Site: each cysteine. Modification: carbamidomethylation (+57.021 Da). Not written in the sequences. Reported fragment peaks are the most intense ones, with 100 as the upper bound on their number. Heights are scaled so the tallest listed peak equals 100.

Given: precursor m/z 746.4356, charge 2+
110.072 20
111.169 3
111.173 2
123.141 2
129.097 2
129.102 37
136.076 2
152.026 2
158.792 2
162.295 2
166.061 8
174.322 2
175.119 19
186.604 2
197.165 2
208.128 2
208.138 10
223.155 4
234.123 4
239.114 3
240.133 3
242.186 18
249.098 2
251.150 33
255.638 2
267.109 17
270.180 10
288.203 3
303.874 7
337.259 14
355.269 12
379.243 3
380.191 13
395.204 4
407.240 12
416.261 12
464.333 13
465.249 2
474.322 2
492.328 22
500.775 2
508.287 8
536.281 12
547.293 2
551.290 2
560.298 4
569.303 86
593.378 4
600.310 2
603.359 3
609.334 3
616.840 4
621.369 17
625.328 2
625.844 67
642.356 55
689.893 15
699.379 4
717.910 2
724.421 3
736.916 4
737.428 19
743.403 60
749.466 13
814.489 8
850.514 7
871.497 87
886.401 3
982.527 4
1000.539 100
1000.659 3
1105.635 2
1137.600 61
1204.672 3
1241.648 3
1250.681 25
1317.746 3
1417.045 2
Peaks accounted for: 175.119 [y1+ +R] | 288.203 [y2+ +L] | 416.261 [y3+ +Q] | 642.356 [y5+ +PE] | 743.403 [y6+ +T] | 871.497 [y7+ +K] | 1000.539 [y8+ +E] | 500.775 [y8++] | 1137.600 [y9+ +H] | 569.303 [y9++] | 1250.681 [y10+ +L] | 625.844 [y10++] | 689.893 [y11++ +K] | 242.186 [b2+ +LK] | 355.269 [b3+ +L] | 492.328 [b4+ +H] | 621.369 [b5+ +E] | 749.466 [b6+ +K] | 850.514 [b7+ +T] | 1204.672 [b10+ +PEQ] | 1317.746 [b11+ +L] | 625.328 [y5-NH3+] | 982.527 [y8-H2O+] | 560.298 [y9-H2O++] | 616.840 [y10-H2O++] | 337.259 [b3-H2O+] | 474.322 [b4-H2O+] | 603.359 [b5-H2O+] | 464.333 [a4+] | 593.378 [a5+] | 737.428 [p-H2O++] | 223.155 [LH-CO internal] | 239.114 [HE-CO internal] | 249.098 [HE-H2O internal] | 251.150 [LH internal] | 267.109 [HE internal] | 379.243 [KLH internal] | 380.191 [LHE internal] | 395.204 [HEK internal] | 508.287 [KLHE internal] | 110.072 [imm H]
Likeliest peptide: LKLHEKTPEQLR
Posterior probability: 0.99
PTMs: none; Calculated mass: 1490.8569 Da; Mass error: -0.2 ppm; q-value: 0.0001; Source protein: Medium-chain acyl-CoA ligase ACSF2, mitochondrial (ACSF2, Q96CM8); Position in protein: 291-302

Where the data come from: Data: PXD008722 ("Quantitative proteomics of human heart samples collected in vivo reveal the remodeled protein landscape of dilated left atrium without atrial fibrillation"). The sample is from Homo sapiens. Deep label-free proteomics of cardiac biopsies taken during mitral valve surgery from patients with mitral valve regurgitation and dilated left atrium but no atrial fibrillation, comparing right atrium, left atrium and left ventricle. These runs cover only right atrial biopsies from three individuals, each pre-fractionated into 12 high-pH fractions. Sample details: material: right atrium biopsy; clinical group: mitral valve regurgitation; fraction: 12. Digest: trypsin. The peptide ions were fragmented by HCD; the mass spectrometer was Q Exactive.